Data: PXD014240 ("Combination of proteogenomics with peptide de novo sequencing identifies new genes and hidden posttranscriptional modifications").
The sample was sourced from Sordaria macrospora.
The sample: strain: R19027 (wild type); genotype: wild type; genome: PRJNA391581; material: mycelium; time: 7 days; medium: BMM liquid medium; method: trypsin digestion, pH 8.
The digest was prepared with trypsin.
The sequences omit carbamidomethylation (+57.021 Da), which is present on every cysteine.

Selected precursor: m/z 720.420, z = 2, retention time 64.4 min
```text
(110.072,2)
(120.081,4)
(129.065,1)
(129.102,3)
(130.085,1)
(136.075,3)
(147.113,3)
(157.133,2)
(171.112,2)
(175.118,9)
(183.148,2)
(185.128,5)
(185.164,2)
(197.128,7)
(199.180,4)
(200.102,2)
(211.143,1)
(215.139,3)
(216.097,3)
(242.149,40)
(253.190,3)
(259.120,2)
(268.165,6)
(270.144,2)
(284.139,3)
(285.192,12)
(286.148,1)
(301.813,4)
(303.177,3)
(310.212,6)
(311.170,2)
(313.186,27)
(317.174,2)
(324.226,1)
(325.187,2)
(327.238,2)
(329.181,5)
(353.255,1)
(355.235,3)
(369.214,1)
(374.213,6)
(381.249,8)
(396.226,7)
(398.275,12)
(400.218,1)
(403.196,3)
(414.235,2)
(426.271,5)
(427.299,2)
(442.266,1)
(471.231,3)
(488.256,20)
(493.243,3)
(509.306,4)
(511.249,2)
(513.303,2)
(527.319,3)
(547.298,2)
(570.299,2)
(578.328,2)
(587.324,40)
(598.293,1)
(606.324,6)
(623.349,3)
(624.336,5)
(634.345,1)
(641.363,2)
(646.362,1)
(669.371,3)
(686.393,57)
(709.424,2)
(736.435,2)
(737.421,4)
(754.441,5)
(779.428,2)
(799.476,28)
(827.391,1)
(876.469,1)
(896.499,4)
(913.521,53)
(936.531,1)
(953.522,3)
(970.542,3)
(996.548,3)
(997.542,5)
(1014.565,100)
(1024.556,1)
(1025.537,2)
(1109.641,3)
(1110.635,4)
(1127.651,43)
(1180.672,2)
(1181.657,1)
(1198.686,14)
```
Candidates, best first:
1) AGLALTNLVVNAQR - very high
Calculated monoisotopic mass: 1438.8256 Da
Share of listed intensity explained: 82%
Bonds covered: 12 of 13
Protein: DNA helicase (SMACR_00344, A0A8S8ZBL5)
Protein positions: 46-59
Organism: Sordaria macrospora
Neutral mass: 1438.825 Da
Annotated peaks: y1 = 175.118, y2 = 303.177, y3 = 374.213, y4 = 488.256, y5 = 587.324, y6 = 686.393, y7 = 799.476, y8 = 913.521, y9 = 1014.565, y10 = 1127.651, y11 = 1198.686, b2 = 129.065, b3 = 242.149, b4 = 313.186, b5 = 426.271, b6 = 527.319, b7 = 641.363, b8 = 754.441, y2-NH3 = 286.148, y4-NH3 = 471.231, y5-NH3 = 570.299, y6-NH3 = 669.371, y8-NH3 = 896.499, y9-H2O = 996.548, y9-NH3 = 997.542, y10-H2O = 1109.641, y11-H2O = 1180.672, y11-NH3 = 1181.657, b6-H2O = 509.306, b7-H2O = 623.349, b7-NH3 = 624.336, b8-H2O = 736.435, b8-NH3 = 737.421, a4 = 285.192, a5 = 398.275, int. LA-CO = 157.133, int. GL = 171.112, int. LA = 185.128, int. LT-H2O = 197.128, int. AQ = 200.102, int. LT = 215.139, int. TN = 216.097, int. LTN-H2O = 311.170, int. LTN = 329.181, int. GLAL = 355.235, int. ALTN = 400.218, int. LTNL = 442.266